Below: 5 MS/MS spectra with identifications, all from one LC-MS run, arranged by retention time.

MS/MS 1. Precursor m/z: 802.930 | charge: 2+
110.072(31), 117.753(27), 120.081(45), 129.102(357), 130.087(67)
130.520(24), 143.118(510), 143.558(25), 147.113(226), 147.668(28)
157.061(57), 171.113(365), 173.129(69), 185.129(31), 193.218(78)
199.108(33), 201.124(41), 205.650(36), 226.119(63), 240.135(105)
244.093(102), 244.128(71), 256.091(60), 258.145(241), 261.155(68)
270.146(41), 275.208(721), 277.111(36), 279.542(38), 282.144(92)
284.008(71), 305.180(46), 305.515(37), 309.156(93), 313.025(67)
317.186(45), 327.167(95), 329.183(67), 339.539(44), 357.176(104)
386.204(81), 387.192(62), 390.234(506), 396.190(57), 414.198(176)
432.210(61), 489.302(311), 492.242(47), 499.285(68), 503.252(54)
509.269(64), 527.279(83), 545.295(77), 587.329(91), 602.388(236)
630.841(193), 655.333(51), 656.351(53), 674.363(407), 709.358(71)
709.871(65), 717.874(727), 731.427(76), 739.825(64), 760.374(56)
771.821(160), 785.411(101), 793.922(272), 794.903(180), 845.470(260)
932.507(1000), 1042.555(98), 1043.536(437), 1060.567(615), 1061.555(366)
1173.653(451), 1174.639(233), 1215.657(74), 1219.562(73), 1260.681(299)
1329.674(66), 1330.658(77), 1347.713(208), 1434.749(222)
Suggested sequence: GLSSSLQSNELVDKK
Assignment confidence: 0.99
Ions assigned: 129.102: y1-H2O, 130.087: y1-NH3, 143.118: a2, 147.113: y1, 171.113: b2, 173.129: int. LS-CO, 201.124: int. LS, 240.135: b3-H2O, 244.093: int. NE, 244.128: int. DK, 258.145: b3, 275.208: y2, 327.167: b4-H2O, 329.183: int. SLQ, 357.176: int. NEL, 390.234: y3, 414.198: b5-H2O, 432.210: b5, 489.302: y4, 527.279: b6-H2O, 545.295: b6, 587.329: y10 2+, 602.388: y5, 630.841: y11 2+, 655.333: b7-H2O, 674.363: y12 2+, 709.358: y13-NH3 2+, 717.874: y13 2+, 731.427: y6, 760.374: b8, 793.922: precursor-H2O 2+, 845.470: y7, 932.507: y8, 1042.555: y9-H2O, 1043.536: y9-NH3, 1060.567: y9, 1173.653: y10, 1260.681: y11, 1330.658: b13, 1347.713: y12, 1434.749: y13

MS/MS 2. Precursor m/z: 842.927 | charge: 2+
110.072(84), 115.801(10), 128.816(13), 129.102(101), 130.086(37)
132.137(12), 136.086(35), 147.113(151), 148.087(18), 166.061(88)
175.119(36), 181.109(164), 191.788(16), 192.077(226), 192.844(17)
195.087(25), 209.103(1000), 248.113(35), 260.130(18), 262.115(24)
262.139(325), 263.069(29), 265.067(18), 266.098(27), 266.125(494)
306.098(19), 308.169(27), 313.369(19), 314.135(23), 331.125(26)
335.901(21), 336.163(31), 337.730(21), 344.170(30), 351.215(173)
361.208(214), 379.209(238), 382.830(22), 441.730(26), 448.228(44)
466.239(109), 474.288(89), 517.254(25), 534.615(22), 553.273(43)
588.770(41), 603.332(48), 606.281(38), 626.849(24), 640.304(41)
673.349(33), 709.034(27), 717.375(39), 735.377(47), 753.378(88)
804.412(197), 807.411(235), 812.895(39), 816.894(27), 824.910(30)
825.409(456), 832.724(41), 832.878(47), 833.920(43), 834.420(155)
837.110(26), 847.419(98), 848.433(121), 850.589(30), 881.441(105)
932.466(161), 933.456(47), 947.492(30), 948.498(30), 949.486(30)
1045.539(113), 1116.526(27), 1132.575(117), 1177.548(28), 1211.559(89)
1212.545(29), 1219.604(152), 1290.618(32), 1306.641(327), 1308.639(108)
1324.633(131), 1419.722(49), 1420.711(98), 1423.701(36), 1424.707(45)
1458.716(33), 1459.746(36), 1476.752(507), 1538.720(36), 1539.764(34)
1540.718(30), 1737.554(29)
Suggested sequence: AHGLSSSLQSNELVDK
Assignment confidence: 0.99
Ions assigned: 110.072: imm(H), 129.102: y1-H2O, 130.086: y1-NH3, 147.113: y1, 181.109: a2, 195.087: int. HG, 209.103: b2, 248.113: b3-H2O, 262.139: y2, 266.125: b3, 308.169: int. HGL, 331.125: int. SNE, 351.215: a4, 361.208: y3, 379.209: b4, 448.228: b5-H2O, 466.239: b5, 474.288: y4, 553.273: b6, 603.332: y5, 606.281: b12 2+, 640.304: b7, 717.375: y6, 735.377: b8-H2O, 753.378: b8, 804.412: y7, 807.411: y15 2+, 833.920: precursor-H2O 2+, 834.420: precursor-NH3 2+, 881.441: b9, 932.466: y8, 1045.539: y9, 1132.575: y10, 1211.559: b12, 1219.604: y11, 1306.641: y12, 1324.633: b13, 1419.722: y13, 1423.701: b14, 1424.707: b14 isotope, 1458.716: y14-H2O, 1459.746: y14-NH3, 1476.752: y14, 1538.720: b15

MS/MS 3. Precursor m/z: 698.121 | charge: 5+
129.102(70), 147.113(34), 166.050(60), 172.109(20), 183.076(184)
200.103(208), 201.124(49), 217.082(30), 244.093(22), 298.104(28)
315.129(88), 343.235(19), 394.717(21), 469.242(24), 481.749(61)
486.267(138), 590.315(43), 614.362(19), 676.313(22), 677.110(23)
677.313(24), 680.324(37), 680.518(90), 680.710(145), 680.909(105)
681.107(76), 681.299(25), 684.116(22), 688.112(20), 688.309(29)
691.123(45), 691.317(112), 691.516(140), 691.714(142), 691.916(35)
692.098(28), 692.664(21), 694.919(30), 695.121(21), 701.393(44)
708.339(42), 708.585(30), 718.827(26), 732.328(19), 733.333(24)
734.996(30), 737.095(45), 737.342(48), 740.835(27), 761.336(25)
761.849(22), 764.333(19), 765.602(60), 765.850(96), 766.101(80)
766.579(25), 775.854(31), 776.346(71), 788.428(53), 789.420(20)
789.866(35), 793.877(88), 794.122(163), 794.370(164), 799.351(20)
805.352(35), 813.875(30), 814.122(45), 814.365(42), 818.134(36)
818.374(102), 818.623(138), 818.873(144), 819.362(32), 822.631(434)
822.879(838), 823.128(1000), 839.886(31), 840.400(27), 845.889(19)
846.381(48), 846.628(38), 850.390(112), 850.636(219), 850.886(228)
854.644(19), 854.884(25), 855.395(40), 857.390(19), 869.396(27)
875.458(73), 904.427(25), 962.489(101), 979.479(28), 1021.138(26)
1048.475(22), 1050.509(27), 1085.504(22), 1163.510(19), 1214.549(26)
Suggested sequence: AQDLDDVIREEEHEEKNSGNSESSSSKPNQK
Assignment confidence: 0.99
Ions assigned: 129.102: y1-H2O, 147.113: y1, 172.109: a2, 183.076: b2-NH3, 200.103: b2, 298.104: b3-NH3, 315.129: b3, 394.717: y7 2+, 469.242: y4-NH3, 481.749: y9 2+, 486.267: y4, 614.362: y5, 701.393: y6, 718.827: y14 2+, 732.328: b19 3+, 734.996: y20 3+, 775.854: b13 2+, 788.428: y7, 799.351: b21 3+, 875.458: y8, 904.427: y17 2+, 962.489: y9

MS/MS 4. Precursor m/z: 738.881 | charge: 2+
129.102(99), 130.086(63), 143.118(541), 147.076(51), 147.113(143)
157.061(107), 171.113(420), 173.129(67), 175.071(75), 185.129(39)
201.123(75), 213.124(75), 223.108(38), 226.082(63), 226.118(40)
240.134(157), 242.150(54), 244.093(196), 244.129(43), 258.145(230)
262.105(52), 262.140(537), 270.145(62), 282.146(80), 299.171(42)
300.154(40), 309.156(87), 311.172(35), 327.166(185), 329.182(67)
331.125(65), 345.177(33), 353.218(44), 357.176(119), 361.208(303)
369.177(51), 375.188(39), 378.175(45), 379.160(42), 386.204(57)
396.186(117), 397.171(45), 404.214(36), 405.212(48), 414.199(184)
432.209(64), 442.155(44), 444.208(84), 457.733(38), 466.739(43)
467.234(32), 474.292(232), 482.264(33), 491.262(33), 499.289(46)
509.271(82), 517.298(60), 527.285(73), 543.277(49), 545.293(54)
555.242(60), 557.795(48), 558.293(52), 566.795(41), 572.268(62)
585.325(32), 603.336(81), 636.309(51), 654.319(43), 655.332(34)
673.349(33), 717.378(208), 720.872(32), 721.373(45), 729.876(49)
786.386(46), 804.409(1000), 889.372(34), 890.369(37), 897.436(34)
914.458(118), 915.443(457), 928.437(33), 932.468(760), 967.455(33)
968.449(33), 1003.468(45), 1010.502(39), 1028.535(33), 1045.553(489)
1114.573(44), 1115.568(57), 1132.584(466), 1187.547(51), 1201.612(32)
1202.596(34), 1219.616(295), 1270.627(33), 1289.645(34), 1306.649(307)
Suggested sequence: GLSSSLQSNELVDK
Assignment confidence: 0.99
Ions assigned: 129.102: y1-H2O, 130.086: y1-NH3, 143.118: a2, 147.076: int. SS-CO, 147.113: y1, 157.061: int. SS-H2O, 171.113: b2, 173.129: int. LS-CO, 175.071: int. SS, 201.123: int. LS, 226.082: int. NE-H2O, 240.134: b3-H2O, 242.150: int. LQ, 244.093: int. NE, 244.129: y2-H2O, 258.145: b3, 262.105: int. SSS, 262.140: y2, 311.172: int. SLQ-H2O, 327.166: b4-H2O, 329.182: int. SLQ, 331.125: int. SNE, 345.177: b4, 357.176: int. NEL, 361.208: y3, 375.188: int. LSSS, 404.214: a5, 414.199: b5-H2O, 432.209: b5, 444.208: int. SNEL, 457.733: y8-H2O 2+, 466.739: y8 2+, 474.292: y4, 517.298: a6, 527.285: b6-H2O, 545.293: b6, 557.795: y10-H2O 2+, 558.293: y10-H2O 2+ isotope, 566.795: y10 2+, 585.325: y5-H2O, 603.336: y5, 673.349: b7, 717.378: y6, 729.876: precursor-H2O 2+, 804.409: y7, 914.458: y8-H2O, 915.443: y8-NH3, 932.468: y8, 1003.468: b10, 1028.535: y9-NH3, 1045.553: y9, 1114.573: y10-H2O, 1115.568: y10-NH3, 1132.584: y10, 1201.612: y11-H2O, 1202.596: y11-NH3, 1219.616: y11, 1306.649: y12

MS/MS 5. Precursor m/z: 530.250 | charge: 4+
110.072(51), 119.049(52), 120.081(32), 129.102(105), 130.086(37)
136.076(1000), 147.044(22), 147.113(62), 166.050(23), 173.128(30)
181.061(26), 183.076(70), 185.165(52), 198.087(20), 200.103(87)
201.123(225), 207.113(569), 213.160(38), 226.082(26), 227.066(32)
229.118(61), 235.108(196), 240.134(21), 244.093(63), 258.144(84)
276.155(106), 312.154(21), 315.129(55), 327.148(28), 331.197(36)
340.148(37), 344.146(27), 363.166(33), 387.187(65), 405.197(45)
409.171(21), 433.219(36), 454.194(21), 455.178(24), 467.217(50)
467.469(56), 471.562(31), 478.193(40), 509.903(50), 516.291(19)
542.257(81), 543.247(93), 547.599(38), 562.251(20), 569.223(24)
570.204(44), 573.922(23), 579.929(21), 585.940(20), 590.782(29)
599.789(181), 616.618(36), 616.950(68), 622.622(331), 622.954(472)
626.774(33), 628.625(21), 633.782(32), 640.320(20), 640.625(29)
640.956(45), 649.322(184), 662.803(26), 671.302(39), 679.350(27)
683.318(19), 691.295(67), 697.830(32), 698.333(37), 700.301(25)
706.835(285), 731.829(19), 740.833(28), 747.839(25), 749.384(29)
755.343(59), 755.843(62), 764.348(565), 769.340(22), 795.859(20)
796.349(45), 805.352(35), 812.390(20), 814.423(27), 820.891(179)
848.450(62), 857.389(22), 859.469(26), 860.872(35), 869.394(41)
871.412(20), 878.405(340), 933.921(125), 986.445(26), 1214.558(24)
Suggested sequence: YAQDLDDVIREEEHEEK
Assignment confidence: 0.90
Ions assigned: 110.072: imm(H), 129.102: y1-H2O, 130.086: y1-NH3, 136.076: imm(Y), 147.113: y1, 185.165: int. VI-CO, 200.103: int. AQ, 201.123: int. DL-CO, 207.113: a2, 213.160: int. VI, 229.118: int. DL, 235.108: b2, 244.093: int. QD, 258.144: y2-H2O, 276.155: y2, 315.129: int. AQD, 327.148: y5-H2O 2+, 344.146: int. DLD, 363.166: b3, 387.187: y3-H2O, 405.197: y3, 433.219: y10 3+, 471.562: y11 3+, 478.193: b4, 509.903: y12 3+, 542.257: y4, 543.247: y8 2+, 547.599: y13 3+, 585.940: y14 3+, 590.782: y9-H2O 2+, 599.789: y9 2+, 628.625: y15 3+, 640.320: y10-H2O 2+, 649.322: y10 2+, 671.302: y5, 697.830: y11-H2O 2+, 698.333: y11-H2O 2+ isotope, 706.835: y11 2+, 755.343: y12-H2O 2+, 755.843: y12-NH3 2+, 764.348: y12 2+, 820.891: y13 2+, 857.389: b14 2+, 869.394: y14-H2O 2+, 878.405: y14 2+, 933.921: y15-NH3 2+

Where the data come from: Sample origin: Homo sapiens. The spectra were recorded with HCD fragmentation.